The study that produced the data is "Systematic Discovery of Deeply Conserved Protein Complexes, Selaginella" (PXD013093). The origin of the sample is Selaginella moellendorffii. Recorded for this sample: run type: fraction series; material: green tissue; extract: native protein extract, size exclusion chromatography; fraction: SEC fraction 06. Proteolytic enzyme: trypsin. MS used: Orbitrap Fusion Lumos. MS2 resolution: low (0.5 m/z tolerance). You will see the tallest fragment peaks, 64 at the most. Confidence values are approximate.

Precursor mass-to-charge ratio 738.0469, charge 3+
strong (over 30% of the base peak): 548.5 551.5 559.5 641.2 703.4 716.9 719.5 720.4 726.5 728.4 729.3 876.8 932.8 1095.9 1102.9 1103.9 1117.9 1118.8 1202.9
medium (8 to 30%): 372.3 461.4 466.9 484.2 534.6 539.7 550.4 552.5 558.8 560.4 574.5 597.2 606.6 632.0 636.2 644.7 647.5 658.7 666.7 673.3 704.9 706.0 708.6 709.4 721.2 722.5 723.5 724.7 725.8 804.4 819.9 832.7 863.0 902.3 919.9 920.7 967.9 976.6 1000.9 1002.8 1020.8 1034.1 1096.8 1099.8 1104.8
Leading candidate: LVQHQPTQYPTSEELSINK
Posterior probability: 0.99
Modified residues: none | Molecular formula: C97H154N26O33 | Error: +0.8 ppm | Matched intensity: 43% | Bond coverage: 10 of 18 | Precursor neutral mass: 2211.119 Da | Stretches of unproven order: L1-V2, Q3-Q5, P6-Q8, S16-I17, N18-K19
Peak annotations: 461.4 (y4+), 574.5 (y5+), 832.7 (y7+), 1020.8 (y9+), 1117.9 (y10+), 559.5 (y10++), 641.2 (y11++), 1000.9 (y17++), 606.6 (b5+), 932.8 (b8+), 466.9 (b8++), 1095.9 (b9+), 548.5 (b9++), 597.2 (b10++), 647.5 (b11++), 876.8 (b15++), 976.6 (b17++), 967.9 (b17-H2O++), 703.4 (y6+ or b6+), 804.4 (y14++ or b7+), 1096.8 (b9+ 13C), 1118.8 (y10+ 13C)